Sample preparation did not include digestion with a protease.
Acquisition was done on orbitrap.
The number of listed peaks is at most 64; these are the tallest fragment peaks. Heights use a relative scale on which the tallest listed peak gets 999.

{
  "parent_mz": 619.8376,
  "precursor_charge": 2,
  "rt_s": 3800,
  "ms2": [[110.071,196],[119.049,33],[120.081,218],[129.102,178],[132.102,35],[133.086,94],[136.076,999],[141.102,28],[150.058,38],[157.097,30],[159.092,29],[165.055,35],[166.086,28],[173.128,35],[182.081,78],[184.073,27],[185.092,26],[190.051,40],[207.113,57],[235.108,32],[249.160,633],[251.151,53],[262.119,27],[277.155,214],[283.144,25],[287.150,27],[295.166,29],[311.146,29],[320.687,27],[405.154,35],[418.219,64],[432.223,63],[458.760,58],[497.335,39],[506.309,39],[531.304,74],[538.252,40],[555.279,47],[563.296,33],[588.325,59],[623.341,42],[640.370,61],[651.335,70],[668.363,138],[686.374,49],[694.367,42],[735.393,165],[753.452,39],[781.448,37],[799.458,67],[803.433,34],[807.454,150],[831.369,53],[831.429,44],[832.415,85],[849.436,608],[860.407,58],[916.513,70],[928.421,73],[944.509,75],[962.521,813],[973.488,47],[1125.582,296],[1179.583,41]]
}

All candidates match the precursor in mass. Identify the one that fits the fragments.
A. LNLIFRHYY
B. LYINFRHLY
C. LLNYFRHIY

LYINFRHLY, labeled B.

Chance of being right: 99%
Fragment matches:
y1 182.081
y2 295.166
y3 432.223
y4 588.325
y5 735.393
y6 849.436
y7 962.521
y8 1125.582
y8²⁺ 563.296
b2 277.155
b6 807.454
b7 944.509
y6-NH3 832.415
a2 249.160
a7 916.513
int. HL 251.151
int. NF 262.119
int. NFR 418.219
int. INFR 531.304
int. NFRH 555.279
imm H 110.071
imm F 120.081
imm Y 136.076